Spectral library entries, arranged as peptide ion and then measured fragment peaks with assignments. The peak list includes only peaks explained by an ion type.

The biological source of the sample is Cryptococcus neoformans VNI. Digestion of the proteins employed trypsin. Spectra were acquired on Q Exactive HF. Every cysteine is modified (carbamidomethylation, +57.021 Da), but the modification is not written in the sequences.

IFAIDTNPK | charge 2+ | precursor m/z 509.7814
70.066	7	immonium P
74.060	2	immonium T
84.081	2	immonium K-NH3
86.097	100	immonium L/I
87.056	1	immonium N
88.040	1	immonium D
120.081	38	immonium F
129.102	3	y1-H2O
130.086	1	y1-NH3
147.113	3	y1
157.133	6	internal AI-CO
185.128	3	internal AI
191.118	4	internal FA-CO
201.123	2	internal ID-CO
219.112	6	internal FA
226.155	1	y2-H2O
229.118	1	internal ID
233.164	84	a2
244.165	10	y2
261.159	45	b2
300.155	1	internal AID
332.196	15	b3
341.181	2	y3-NH3
358.207	2	y3
453.239	2	y8(2+)
459.255	9	y4
574.282	14	y5
687.365	14	y6
758.402	39	y7
905.470	4	y8
Assignment confidence: high, 99%

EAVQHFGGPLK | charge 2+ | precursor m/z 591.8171
70.066	35	immonium P
72.082	52	immonium V
84.045	10	immonium E-H2O
84.081	19	immonium K-NH3
101.071	18	immonium Q
102.056	6	a1
110.072	9	immonium H
129.103	32	y1-H2O
130.086	18	y1-NH3
147.113	85	y1
155.081	5	internal GP
173.092	29	a2
183.077	17	b2-H2O
201.087	97	b2
228.134	17	internal VQ
260.198	8	y2
282.144	23	b3-H2O
299.171	7	internal AVQ
300.156	18	b3
325.186	6	internal GGPL
357.249	11	y3
414.271	13	y4
428.214	7	b4
433.730	14	y8-NH3(2+)
442.243	6	y8(2+)
471.293	38	y5
491.777	23	y9(2+)
527.296	13	y10(2+)
537.276	7	a5
547.264	6	b5-H2O
565.272	19	b5
582.811	100	precursor-H2O(2+)
618.361	40	y6
694.336	6	b6-H2O
712.346	7	b6
755.421	51	y7
866.453	5	y8-NH3
883.478	9	y8
Assignment confidence: high, 99%

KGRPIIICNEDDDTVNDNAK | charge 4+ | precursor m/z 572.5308
70.066	8	immonium P
72.082	100	immonium V
74.061	39	y1(2+)
84.045	5	immonium E-H2O
84.082	8	immonium K-NH3
86.097	24	immonium L/I
87.056	10	immonium N
88.040	21	immonium D
102.056	17	immonium E
129.103	15	y1-H2O
133.044	4	immonium C(cam)
147.113	6	y1
201.124	5	y2-NH3
218.150	5	y2
230.078	2	internal ND
231.062	8	internal DD
244.093	4	internal NE
274.123	3	internal IC
275.082	4	internal CN
281.136	3	y5(2+)
314.099	3	internal DDT-H2O
330.670	4	y6(2+)
332.109	2	internal DDT
332.193	6	y3
333.227	4	b6(2+)
344.121	2	internal NDN
346.088	4	internal DDD
389.769	12	b7(2+)
415.158	3	internal NDNA
430.194	3	y4-NH3
447.221	13	y4
469.785	5	b8(2+)
526.807	8	b9(2+)
544.239	7	y5-NH3
561.264	82	y5
591.328	5	b10(2+)
648.842	6	b11(2+)
660.334	24	y6
665.447	4	b6
706.355	7	b12(2+)
761.380	9	y7
763.870	5	b13(2+)
778.532	3	b7
Assignment confidence: high, 99%

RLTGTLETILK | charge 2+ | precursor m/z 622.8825
74.061	6	immonium T
84.045	5	immonium E-H2O
84.081	8	immonium K-NH3
86.097	100	immonium L/I
102.055	5	immonium E
129.102	25	y1-H2O
130.086	12	y1-NH3
147.113	39	y1
242.186	4	y2-H2O
260.196	23	y2
427.739	5	b8-H2O(2+)
436.744	4	b8(2+)
474.327	6	y4
484.281	7	b9-H2O(2+)
488.287	7	y9(2+)
613.877	4	precursor-H2O(2+)
614.378	4	precursor-H2O(2+) 13C
771.434	4	b7
Assignment confidence: high, 99%

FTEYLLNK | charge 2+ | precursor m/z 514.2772
84.045	5	immonium E-H2O
84.081	7	immonium K-NH3
86.097	61	immonium L/I
87.056	3	immonium N
102.055	9	immonium E
120.081	100	immonium F
129.102	15	y1-H2O
130.086	5	y1-NH3
136.076	4	immonium Y
147.113	13	y1
221.128	49	a2
231.097	4	internal TE
231.113	15	b2-H2O
244.129	3	y2-NH3
249.123	25	b2
261.155	14	y2
360.155	8	b3-H2O
374.239	12	y3
378.165	4	b3
487.324	8	y4
505.270	4	precursor-H2O(2+)
650.385	12	y5
779.429	18	y6
880.477	5	y7
Assignment confidence: high, 99%